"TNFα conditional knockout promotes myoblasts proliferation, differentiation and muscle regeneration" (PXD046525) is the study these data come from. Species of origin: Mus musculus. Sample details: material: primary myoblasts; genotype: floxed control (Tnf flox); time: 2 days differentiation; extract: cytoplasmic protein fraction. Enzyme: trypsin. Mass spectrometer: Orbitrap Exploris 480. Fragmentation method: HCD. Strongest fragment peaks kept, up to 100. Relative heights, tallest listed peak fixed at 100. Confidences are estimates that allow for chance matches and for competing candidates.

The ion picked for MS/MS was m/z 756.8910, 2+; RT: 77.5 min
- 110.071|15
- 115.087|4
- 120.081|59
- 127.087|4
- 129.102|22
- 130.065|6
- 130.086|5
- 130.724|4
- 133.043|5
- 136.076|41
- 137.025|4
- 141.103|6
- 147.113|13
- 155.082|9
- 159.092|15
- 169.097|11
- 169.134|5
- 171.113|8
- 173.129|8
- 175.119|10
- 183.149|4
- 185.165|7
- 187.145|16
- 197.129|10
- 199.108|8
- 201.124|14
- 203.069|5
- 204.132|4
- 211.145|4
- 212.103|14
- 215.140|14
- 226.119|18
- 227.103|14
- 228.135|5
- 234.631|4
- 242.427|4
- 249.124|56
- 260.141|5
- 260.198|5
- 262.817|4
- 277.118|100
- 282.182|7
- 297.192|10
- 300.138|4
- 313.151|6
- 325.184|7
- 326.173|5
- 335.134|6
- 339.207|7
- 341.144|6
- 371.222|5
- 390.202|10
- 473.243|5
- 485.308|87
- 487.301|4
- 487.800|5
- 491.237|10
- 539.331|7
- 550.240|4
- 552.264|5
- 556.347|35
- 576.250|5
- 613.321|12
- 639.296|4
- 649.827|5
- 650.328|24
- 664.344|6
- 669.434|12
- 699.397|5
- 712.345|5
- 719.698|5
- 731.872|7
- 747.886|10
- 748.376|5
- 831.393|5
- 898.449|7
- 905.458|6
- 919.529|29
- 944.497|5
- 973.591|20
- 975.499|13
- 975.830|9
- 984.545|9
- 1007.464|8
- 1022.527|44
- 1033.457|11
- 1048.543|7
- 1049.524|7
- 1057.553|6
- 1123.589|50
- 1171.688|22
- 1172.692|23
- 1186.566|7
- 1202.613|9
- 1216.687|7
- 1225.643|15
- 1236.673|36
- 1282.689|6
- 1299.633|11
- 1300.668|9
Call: FELTCYSLAPQIK, 0.99
Calculated mass: 1511.7694 Da; Error: -1.3 ppm; Cleavages seen: 9 of 12; Protein match: Argininosuccinate synthase (Ass1, P16460); Residues: 128-140; Taxon: Mus musculus
Interpreted peaks: 120.081 is F immonium; 129.102 is y1-H2O; 130.086 is y1-NH3; 136.076 is Y immonium; 141.103 is AP-CO internal; 147.113 is y1; 169.097 is AP internal; 173.129 is SL-CO internal; 187.145 is LT-CO internal; 197.129 is LT-H2O internal; 201.124 is SL internal; 215.140 is LT internal; 226.119 is PQ internal; 249.124 is a2; 260.198 is y2; 277.118 is b2; 282.182 is LAP internal; 371.222 is y3-NH3; 390.202 is b3; 473.243 is b4-H2O; 485.308 is y4; 556.347 is y5; 576.250 is b5-H2O; 669.434 is y6; 747.886 is precursor-H2O^2+; 748.376 is precursor-NH3^2+; 919.529 is y8; 1022.527 is y9; 1123.589 is y10; 1236.673 is y11